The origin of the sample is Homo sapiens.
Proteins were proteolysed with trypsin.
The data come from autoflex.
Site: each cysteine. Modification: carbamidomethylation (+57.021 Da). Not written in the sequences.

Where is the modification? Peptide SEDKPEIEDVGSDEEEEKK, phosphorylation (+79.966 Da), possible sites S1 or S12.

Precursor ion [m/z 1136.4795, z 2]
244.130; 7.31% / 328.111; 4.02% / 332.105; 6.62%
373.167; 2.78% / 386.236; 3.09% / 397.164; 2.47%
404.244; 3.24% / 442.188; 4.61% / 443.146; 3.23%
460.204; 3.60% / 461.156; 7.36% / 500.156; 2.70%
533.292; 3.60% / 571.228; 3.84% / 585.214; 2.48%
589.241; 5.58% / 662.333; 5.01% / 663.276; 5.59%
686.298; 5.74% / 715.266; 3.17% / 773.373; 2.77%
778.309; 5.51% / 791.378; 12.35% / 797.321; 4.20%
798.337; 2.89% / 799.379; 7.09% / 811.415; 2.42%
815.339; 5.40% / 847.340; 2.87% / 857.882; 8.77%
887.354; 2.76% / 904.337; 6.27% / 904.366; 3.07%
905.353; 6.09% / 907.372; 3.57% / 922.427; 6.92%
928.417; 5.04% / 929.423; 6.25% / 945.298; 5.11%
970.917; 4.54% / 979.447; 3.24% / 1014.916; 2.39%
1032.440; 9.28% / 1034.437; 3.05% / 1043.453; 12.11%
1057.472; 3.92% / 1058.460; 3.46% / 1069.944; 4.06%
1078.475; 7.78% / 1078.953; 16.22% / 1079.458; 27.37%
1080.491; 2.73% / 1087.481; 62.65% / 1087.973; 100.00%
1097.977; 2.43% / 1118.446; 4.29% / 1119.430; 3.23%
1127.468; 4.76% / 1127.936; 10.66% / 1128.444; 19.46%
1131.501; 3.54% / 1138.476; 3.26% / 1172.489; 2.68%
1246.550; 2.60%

S12 carries the modification: SEDKPEIEDVGS(+79.97)DEEEEKK. ion(s): b3 at 332.105, b7 at 799.379 and b9 at 1043.453 | fits: S12 | does not fit: S1.

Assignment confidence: 0.99
Peak labels: y3 = 404.244; y4 = 533.292; y5 = 662.333; y6 = 791.378; y16++ = 970.917; b3 = 332.105; b4 = 460.204; b6 = 686.298; b7 = 799.379; b8 = 928.417; b9 = 1043.453; y3-H2O = 386.236; y6-H2O = 773.373; y9-H3PO4 = 1032.440; y10-H3PO4 = 1131.501; y11-H3PO4 = 1246.550; y15-H3PO4++ = 857.882; y17-H3PO4++ = 979.447; b4-H2O = 442.188; precursor-H3PO4++ = 1087.481; precursor-H2O++ = 1127.468; int(EDK) = 373.167; precursor-H3PO4++ isotope = 1087.973